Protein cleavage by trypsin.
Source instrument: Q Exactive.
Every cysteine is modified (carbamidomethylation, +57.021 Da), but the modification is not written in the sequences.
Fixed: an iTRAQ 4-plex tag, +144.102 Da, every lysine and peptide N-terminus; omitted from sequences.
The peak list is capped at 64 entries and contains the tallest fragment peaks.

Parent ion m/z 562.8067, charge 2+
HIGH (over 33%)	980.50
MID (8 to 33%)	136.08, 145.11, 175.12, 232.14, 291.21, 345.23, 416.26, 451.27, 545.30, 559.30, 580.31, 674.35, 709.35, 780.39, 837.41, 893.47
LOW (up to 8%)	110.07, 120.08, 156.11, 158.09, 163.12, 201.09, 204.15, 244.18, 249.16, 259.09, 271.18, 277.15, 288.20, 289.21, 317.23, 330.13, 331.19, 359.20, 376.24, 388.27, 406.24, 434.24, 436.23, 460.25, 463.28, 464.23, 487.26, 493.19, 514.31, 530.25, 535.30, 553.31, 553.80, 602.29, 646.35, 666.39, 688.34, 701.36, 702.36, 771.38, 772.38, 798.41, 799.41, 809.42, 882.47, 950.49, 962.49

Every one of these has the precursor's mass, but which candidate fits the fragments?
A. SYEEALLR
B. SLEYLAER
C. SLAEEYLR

C fits best. Matching b and y ions: 6 for A, 6 for B and 14 for C.

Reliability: 0.99
Labelled peaks: 175.12 y1; 893.47 y7; 780.39 y6; 674.35 b5; 232.14 b1; 145.11 whole tag; 580.31 y4; 136.08 imm(Y); 451.27 y3; 709.35 y5; 545.30 b4; 416.26 b3; 837.41 b6; 345.23 b2; 204.15 a1; 271.18 y2-NH3; 158.09 y1-NH3; 434.24 y3-NH3; 330.13 int AEE; 317.23 a2; 553.80 prec-H2O 2+; 288.20 y2; 201.09 int AE; 249.16 int YL-CO; 950.49 b7; 646.35 a5; 259.09 int EE; 809.42 a6; 388.27 a3; 493.19 int AEEY; 277.15 int YL